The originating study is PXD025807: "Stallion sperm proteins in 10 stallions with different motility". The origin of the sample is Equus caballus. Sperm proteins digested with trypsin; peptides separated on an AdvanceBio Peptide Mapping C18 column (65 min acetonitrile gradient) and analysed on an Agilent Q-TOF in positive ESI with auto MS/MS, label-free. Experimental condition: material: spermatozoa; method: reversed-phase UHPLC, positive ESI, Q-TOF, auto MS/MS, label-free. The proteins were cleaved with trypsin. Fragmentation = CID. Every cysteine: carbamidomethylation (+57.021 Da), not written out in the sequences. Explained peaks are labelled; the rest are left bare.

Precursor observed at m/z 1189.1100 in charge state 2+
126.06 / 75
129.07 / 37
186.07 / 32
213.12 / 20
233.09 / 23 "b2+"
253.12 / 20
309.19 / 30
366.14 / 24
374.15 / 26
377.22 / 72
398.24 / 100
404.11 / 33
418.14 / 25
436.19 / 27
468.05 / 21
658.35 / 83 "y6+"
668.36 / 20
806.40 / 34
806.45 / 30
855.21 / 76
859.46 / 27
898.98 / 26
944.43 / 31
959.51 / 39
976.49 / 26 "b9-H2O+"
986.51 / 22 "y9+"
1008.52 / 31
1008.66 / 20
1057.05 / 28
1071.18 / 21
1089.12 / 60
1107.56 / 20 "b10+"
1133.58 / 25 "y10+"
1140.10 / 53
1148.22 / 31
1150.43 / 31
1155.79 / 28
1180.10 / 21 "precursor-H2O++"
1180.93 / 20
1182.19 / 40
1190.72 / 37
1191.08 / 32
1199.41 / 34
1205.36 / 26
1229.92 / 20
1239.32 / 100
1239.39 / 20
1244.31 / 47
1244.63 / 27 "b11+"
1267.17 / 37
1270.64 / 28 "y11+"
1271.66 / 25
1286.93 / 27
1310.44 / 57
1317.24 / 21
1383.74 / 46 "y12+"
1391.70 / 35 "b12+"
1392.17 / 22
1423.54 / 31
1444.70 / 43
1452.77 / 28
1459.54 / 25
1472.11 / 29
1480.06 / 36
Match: TMLDLYASVIHFQSLPGVETR, 0.90
Molecular formula: C107H169N27O32S
Error: -3.9 ppm
Bond coverage: 6 of 20
Source protein: Isopropylmalate dehydrogenase-like domain-containing protein (LOC102148971, A0A9L0TBQ5)
Residues: 133-153
Species: Equus caballus
Measured neutral mass: 2376.205 Da
Order not fixed by the main ion series: T1-M2, L3-V9, Q13-L15, P16-R21